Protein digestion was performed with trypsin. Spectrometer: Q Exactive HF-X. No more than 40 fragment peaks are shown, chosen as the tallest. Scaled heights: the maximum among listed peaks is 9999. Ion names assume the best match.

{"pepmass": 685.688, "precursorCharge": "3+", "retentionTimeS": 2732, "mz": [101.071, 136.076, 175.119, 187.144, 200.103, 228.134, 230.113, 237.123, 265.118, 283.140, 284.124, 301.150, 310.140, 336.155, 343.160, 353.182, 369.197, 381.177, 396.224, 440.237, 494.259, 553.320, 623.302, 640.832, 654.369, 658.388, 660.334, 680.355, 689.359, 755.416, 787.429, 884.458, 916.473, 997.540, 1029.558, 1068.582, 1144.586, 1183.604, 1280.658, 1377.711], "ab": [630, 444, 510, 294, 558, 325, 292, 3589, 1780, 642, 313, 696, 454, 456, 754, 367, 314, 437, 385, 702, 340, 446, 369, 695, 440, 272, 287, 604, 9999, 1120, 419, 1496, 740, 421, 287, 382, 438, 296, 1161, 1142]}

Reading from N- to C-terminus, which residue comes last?
That is arginine (R).

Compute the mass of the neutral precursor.
Computed: 2054.042 Da. Method: (m/z − 1.00728) × 3.

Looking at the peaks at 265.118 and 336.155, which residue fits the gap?
Observed difference: 71.037. Matching residue: alanine (A). Residue mass: 71.037.

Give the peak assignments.
101.071: Q immonium, 136.076: Y immonium, 175.119: y1, 200.103: internal AQ, 230.113: internal QT, 237.123: a2, 265.118: b2, 283.140: internal AQT-H2O, 284.124: internal PDA, 301.150: internal AQT, 310.140: internal PPD, 336.155: b3, 369.197: y3, 381.177: internal PPDA, 440.237: y4, 494.259: internal PPDAI, 553.320: y5, 623.302: internal PPDAIE, 640.832: y12^2+, 654.369: y6, 660.334: b6-H2O, 680.355: y13-H2O^2+, 689.359: y13^2+, 755.416: y7, 884.458: y8, 997.540: y9, 1068.582: y10, 1183.604: y11, 1280.658: y12, 1377.711: y13

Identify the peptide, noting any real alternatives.
  TYAQTLPPDAIETTIAGHR 0.99
Looks chimeric with: LNDLEEALQQAK (2+, m/z 686.36): 228.134: b2, 343.160: b3, 658.388: y6, 787.429: y7, 916.473: y8, 1029.558: y9, 1144.586: y10